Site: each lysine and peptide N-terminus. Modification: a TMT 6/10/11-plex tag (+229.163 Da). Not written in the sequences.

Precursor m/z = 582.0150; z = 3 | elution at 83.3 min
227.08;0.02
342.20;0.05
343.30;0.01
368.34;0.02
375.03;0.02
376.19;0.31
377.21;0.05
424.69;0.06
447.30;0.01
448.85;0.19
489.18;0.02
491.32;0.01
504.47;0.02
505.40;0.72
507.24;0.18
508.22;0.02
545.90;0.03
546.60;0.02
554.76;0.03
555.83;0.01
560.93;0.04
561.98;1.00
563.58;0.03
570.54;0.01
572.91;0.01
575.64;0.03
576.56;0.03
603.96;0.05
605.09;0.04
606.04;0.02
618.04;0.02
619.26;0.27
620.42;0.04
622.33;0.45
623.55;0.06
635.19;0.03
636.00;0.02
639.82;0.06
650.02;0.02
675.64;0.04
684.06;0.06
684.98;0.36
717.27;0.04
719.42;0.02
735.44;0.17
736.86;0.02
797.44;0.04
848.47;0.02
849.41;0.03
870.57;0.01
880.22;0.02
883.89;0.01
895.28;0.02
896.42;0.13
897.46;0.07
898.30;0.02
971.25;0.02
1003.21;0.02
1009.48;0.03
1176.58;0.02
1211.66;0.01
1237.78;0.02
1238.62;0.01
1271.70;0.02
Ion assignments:
376.19 → y1 +K
507.24 → y2 +M
622.33 → y3 +D
735.44 → y4 +L
368.34 → y4²⁺
848.47 → y5 +I
424.69 → y5²⁺
797.44 → b5
896.42 → b6 +V
448.85 → b6²⁺
1009.48 → b7 +I
505.40 → b7²⁺
561.98 → b8²⁺ +L
1237.78 → b9 +D
619.26 → b9²⁺
684.98 → b10²⁺ +M
717.27 → y4-H2O
377.21 → y1 M+1
508.22 → y2 M+1
897.46 → b6 M+1
1238.62 → b9 M+1
Sequences that fit:
  IPDQ(+0.98)LVILDMK [highly likely]
Modified residues: deamidation on Q4 | Formula: C74[13C]8H140N14[15N]2O22S | Theoretical neutral mass: 1743.0258 Da | Bonds covered: 6 of 10 | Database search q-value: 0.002 | Source protein: Transmembrane emp24 domain-containing protein 10 (TMED10, P49755) | Residues: 117-127 | Organism: Homo sapiens | Neutral mass: 1743.023 Da | Stretches of unproven order: I1-L5

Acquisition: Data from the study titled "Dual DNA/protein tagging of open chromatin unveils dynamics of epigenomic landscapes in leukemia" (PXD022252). Sample organism: Homo sapiens. Recorded for this sample: material: nuclear lysate; extract: streptavidin enrichment of biotin-tagged chromatin proteins. Protease for the digest: trypsin. The measurements used LTQ Orbitrap as the mass spectrometer and CID for fragmentation. MS2 resolution: low (0.5 m/z tolerance).